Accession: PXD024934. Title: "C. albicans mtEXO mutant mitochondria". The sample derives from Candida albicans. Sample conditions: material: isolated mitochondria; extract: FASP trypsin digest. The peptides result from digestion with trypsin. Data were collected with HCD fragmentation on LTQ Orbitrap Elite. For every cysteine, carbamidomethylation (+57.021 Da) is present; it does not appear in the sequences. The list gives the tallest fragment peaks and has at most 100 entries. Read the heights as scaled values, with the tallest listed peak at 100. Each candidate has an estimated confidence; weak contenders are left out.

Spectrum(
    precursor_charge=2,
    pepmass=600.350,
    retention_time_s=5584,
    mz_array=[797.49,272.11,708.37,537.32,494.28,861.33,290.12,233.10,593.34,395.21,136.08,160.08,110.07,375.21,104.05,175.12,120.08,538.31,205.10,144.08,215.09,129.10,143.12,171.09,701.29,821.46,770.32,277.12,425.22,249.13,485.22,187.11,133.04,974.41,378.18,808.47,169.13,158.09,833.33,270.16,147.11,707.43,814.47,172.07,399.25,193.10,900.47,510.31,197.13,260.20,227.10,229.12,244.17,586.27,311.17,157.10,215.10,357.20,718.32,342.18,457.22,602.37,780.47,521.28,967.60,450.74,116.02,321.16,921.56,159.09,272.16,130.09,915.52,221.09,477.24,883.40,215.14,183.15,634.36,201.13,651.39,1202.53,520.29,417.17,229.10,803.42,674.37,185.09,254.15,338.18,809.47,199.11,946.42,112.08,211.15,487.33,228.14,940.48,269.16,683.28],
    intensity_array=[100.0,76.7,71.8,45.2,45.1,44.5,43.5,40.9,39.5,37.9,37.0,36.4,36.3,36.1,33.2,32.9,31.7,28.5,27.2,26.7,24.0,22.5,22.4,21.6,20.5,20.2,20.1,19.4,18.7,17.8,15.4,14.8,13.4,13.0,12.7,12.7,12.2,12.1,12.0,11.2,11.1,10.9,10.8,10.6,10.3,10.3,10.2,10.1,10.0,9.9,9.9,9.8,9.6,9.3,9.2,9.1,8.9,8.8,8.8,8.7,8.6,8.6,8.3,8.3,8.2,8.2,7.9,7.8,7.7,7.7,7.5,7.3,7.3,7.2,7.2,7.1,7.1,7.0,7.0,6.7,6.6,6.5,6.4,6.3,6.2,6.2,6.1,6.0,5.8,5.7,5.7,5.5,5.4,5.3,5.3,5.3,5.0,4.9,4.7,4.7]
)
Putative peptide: MTGIPVNNLLK
Confidence in the match: 0.99
Close rivals: none found
Modified residues: none
Theoretical neutral mass: 1198.6744 Da
Intensity explained: 29%
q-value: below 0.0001
Protein's organism: Candida albicans
Precursor neutral mass: 1198.685 Da
Residues the ladder does not order: M1-T2, P5-N7, N8-L9
Ion assignments:
* 104.05 = Imm-M
* 129.10 = y1-H2O
* 130.09 = y1-NH3
* 147.11 = y1
* 205.10 = a2
* 215.09 = b2-H2O
* 233.10 = b2
* 254.15 = internal-TGI-H2O
* 260.20 = y2
* 272.11 = b3-H2O
* 272.16 = internal-TGI
* 290.12 = b3
* 311.17 = internal-PVN
* 342.18 = internal-NNL
* 399.25 = y7++
* 425.22 = internal-PVNN
* 487.33 = y4
* 651.39 = internal-PVNNLL
* 780.47 = y7-NH3
* 797.49 = y7
* 967.60 = y9